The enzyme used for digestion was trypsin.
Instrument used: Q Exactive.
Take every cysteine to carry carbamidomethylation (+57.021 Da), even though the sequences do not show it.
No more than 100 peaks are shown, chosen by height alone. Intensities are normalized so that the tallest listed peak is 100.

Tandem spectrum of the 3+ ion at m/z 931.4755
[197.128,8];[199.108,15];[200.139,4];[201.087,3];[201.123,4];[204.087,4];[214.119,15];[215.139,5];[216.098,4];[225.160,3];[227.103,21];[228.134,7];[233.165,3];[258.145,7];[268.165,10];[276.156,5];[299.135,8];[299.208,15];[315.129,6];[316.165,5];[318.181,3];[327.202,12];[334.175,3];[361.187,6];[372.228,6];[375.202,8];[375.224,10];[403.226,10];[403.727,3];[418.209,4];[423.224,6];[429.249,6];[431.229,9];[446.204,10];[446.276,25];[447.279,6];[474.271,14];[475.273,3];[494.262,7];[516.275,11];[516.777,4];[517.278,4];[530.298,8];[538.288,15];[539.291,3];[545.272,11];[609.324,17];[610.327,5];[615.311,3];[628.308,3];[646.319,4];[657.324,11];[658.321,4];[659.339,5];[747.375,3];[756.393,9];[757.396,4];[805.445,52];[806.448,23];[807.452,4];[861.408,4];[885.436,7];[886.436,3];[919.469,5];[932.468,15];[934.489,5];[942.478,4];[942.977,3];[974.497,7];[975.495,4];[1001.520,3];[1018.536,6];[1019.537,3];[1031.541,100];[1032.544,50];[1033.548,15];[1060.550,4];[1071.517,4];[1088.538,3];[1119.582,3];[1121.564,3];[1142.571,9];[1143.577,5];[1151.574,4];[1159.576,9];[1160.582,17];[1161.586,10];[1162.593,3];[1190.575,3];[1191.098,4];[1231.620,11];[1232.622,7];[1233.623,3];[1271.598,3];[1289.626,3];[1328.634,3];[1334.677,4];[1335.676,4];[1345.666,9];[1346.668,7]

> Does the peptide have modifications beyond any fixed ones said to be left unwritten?
None.

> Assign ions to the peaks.
y2 +EK: 276.16
y3 +V: 375.22
y4 +Y: 538.29
y5 +A: 609.32
y7 +PV: 805.45
y7²⁺: 403.23
y8 +E: 934.49
y9 +P: 1031.54
y9²⁺: 516.28
y10 +E: 1160.58
y11 +A: 1231.62
y12 +N: 1345.67
b3 +GVG: 214.12
b4 +L: 327.20
b5 +F: 474.27
b9: 919.47
b10 +V: 1018.54
b11 +T: 1119.58
b13 +TN: 1334.68
y2-H2O: 258.15
y10-H2O: 1142.57
y12-NH3: 1328.63
y21-NH3²⁺: 1151.57
a4: 299.21
a5: 446.28
internal-PV: 197.13
internal-EP-CO: 199.11
internal-NL-CO: 200.14
internal-AE: 201.09
internal-VT: 201.12
internal-TN: 216.10
internal-EP: 227.10
internal-NL: 228.13
internal-PVA: 268.17
internal-PSN: 299.14
internal-NAE: 315.13
internal-GLF: 318.18
internal-VAY: 334.18
internal-NFV: 361.19
internal-PEPV: 423.22
internal-PVAY: 431.23
internal-FPSN: 446.20
internal-PEPVA: 494.26
internal-PVAYV: 530.30
internal-PSNFV: 545.27
internal-PSNFVT: 646.32
internal-PEPVAY: 657.32
internal-PVAYVE: 659.34
y7²⁺ 13C: 403.73
a5 13C: 447.28
b5 13C: 475.27
y9²⁺ 13C: 516.78
y9²⁺ 13C2: 517.28
y4 13C: 539.29
y5 13C: 610.33
y7 13C: 806.45
y7 13C2: 807.45
b10 13C: 1019.54
y9 13C: 1032.54
y9 13C2: 1033.55
y10-H2O 13C: 1143.58
y10 13C: 1161.59
y10 13C2: 1162.59
y11 13C: 1232.62
y11 13C2: 1233.62
b13 13C: 1335.68
y12 13C: 1346.67

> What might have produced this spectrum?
{"GVGLFPSNFVTTNLNAEPEPVAYVEK": 0.99}

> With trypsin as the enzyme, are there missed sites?
There are none.

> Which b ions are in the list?
b3, b4, b5, b9, b10, b11 and b13.

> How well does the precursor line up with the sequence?
m/z (calc) = 931.4762; error = -0.8 ppm.